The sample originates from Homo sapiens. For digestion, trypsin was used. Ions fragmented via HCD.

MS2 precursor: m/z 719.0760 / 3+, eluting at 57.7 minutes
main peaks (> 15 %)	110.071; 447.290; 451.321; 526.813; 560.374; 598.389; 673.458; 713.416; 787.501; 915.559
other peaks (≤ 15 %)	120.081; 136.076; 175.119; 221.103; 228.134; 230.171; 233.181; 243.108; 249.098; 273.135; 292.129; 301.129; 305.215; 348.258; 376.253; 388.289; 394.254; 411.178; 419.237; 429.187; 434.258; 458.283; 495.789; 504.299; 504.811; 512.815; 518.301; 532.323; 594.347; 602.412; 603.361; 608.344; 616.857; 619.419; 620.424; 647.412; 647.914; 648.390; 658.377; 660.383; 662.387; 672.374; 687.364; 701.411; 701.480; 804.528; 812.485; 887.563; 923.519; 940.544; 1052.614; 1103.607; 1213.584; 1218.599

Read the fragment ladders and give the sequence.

The neutral mass calculated from the precursor m/z 719.0760 and charge 3+ is 2154.206 Da.

The y series is read from the C-terminus and starts from water plus a proton (19.018):
y1 451.321: +432.303 = K(+304.21)
y2 598.389: +147.068 = F
y3 713.416: +115.027 = a gap consistent with D
y4 812.485: +99.069 = V
y5 940.544: +128.059 = Q
y6 1103.607: +163.063 = Y
How far from the last y ion to MH+? 1051.61 = unidentified residues

We read the b series from the N-terminus, starting from a proton (1.007):
b1 376.253: +375.246 = A with the terminal +304.21
b2 447.290: +71.037 = A
b3 560.374: +113.084 = L/I
b4 673.458: +113.084 = L/I
b5 787.501: +114.043 = N
b6 915.559: +128.058 = Q
b7 1052.614: +137.055 = H

Result: [+304.2071]-AALLNQHYQV[gap 115.027]FK[+304.2071], incomplete where a mass is shown. Any L could be I.

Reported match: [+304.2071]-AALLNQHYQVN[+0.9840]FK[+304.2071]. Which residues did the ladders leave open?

The gap of 115.027 is N[+0.9840], calculated 115.027.
Total: 2154.208 Da calculated, 2154.206 Da from the precursor.

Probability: 99%
Ions assigned: 110.071 immonium H | 915.559 b(6) | 598.389 y(2) | 560.374 b(3) | 713.416 y(3) | 673.458 b(4) | 787.501 b(5) | 451.321 y(1) | 526.813 b(7)²⁺ | 447.290 b(2) | 812.485 y(4) | 672.374 b(9)²⁺ | 305.215 tag ion | 608.344 b(8)²⁺ | 376.253 b(1) | 136.076 immonium Y | 1103.607 y(6) | 923.519 y(5)-NH3 | 940.544 y(5) | 887.563 a(6) | 301.129 int HY | 273.135 int HY-CO | 292.129 int YQ | 228.134 int LN | 120.081 immonium F | 243.108 int NQ | 429.187 int QHY | 348.258 a(1) | 518.301 b(7)-NH3²⁺ | 1052.614 b(7)